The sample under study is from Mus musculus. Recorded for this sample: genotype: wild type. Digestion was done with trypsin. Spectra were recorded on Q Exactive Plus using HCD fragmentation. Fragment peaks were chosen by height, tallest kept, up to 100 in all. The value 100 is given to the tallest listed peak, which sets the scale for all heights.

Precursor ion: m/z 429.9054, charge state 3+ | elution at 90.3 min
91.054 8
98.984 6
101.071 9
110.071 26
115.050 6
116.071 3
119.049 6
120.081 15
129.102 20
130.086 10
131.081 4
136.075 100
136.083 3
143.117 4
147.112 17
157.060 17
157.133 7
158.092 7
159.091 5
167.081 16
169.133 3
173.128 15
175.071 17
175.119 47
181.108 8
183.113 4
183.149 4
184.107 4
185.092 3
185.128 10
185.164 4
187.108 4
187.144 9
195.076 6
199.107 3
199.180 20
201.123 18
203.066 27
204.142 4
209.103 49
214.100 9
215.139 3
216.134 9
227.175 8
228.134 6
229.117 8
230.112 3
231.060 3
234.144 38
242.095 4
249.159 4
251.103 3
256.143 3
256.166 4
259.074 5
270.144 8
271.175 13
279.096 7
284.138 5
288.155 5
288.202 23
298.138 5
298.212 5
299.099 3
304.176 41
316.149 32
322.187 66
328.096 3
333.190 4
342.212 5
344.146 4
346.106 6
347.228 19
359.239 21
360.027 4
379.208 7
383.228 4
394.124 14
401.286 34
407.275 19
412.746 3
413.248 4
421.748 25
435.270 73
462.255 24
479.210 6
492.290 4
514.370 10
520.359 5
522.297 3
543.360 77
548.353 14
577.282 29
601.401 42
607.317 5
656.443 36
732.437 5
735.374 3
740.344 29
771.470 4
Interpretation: HALIIYDDLSK
Match confidence: very likely, 90%
Mods: none; Elemental formula: C59H94N14O18; Calculated mass: 1286.6871 Da; Mass error: +5.7 ppm; Matched intensity: 44%; Cleavages seen: 9 of 10; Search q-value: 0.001; Order taken from the database: H1-A2
Peak annotations: 110.071 is immonium H, 129.102 is y1-H2O, 130.086 is y1-NH3, 136.075 is immonium Y, 147.112 is y1, 181.108 is a2, 209.103 is b2, 216.134 is y2-H2O, 234.144 is y2, 298.212 is internal ALI, 304.176 is b3-H2O, 322.187 is b3, 344.146 is internal DDL, 347.228 is y3, 394.124 is internal YDD, 407.275 is a4, 435.270 is b4, 462.255 is y4, 520.359 is a5, 548.353 is b5, 577.282 is y5, 740.344 is y6
Probable co-eluting peptide: SDLLAAIR, 2+, precursor 429.76. Ions: 175.119 is y1, 203.066 is b2, 288.202 is y2, 316.149 is b3, 359.239 is y3, 543.360 is y5, 656.443 is y6, 771.470 is y7